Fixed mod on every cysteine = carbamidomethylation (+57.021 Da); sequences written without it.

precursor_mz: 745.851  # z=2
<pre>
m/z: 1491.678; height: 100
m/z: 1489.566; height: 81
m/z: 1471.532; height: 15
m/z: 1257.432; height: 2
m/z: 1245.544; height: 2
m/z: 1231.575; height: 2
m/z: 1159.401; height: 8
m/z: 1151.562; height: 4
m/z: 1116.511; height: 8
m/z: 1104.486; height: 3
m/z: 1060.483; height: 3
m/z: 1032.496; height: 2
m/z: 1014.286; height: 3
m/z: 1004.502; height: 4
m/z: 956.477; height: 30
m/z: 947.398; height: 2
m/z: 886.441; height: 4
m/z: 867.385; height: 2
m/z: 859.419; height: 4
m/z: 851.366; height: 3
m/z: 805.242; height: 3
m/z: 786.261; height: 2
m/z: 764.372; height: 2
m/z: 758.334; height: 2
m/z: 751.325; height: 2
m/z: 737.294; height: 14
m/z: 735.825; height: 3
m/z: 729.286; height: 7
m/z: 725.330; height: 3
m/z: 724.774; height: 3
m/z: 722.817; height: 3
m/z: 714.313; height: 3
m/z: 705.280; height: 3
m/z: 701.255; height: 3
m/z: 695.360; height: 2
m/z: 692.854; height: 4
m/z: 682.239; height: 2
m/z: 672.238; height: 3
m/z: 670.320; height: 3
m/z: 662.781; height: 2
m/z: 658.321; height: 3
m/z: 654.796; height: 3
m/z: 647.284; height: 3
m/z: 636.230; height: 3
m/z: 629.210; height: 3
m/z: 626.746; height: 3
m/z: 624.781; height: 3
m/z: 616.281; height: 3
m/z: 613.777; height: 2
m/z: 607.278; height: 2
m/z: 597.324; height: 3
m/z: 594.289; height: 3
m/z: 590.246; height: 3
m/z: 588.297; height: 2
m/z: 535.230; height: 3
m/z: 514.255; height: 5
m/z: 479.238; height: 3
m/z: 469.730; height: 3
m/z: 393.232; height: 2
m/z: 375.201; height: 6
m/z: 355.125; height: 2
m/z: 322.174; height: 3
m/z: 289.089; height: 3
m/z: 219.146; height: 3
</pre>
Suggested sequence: FVQCPEGELQQR (fairly confident)
PTMs: only the fixed ones
Elemental formula: C63H99N19O21S
Bonds covered: 5 of 11
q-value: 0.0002
Protein match: RuvB-like helicase (PDIGIT_LOCUS6765, A0A9W4UEV0)
Protein positions: 222-233
Order not shown by the fragments: F1-Q3, E6-E8, Q10-R12
Explained peaks: 859.419: y7 | 956.477: y8 | 1116.511: y9 | 375.201: b3 | 535.230: b4 | 947.398: b8 | 1060.483: b9 | 469.730: y8-H2O++ | 613.777: y10-H2O++ | 219.146: a2

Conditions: Sample species: Periconia digitata. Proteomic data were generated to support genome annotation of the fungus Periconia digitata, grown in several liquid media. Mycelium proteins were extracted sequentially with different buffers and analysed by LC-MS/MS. The sample: strain: Y3 (CNCM I-4278); material: mycelium. Digestion was done with trypsin. These spectra were measured on timsTOF Pro.